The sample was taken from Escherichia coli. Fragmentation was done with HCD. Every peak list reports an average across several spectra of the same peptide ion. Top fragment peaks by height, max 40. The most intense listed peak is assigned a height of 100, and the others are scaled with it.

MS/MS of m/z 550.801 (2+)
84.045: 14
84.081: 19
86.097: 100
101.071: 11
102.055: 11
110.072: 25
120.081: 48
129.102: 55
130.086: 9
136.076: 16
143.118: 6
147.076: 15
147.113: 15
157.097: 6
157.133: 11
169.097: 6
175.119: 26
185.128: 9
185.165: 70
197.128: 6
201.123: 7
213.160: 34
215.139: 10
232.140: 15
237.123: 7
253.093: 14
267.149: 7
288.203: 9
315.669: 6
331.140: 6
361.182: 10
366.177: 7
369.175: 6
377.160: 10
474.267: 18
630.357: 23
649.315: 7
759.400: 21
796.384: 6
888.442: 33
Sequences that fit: {"VLEEGVIEGR": "99%"}
Mods: none; Monoisotopic mass: 1099.5873 Da; Cleavages seen: 7 of 9; Order not shown by the fragments: V1-L2, G5-V6
Fragment annotation: imm E-H2O (84.045) | imm L/I (86.097) | imm E (102.055) | int. GV-CO (129.102) | int. GV (157.097) | y1+ (175.119) | a2+ (185.165) | b2+ (213.160) | y2+ (232.140) | y3+ (361.182) | y4+ (474.267) | y6+ (630.357) | y7+ (759.400) | y8+ (888.442)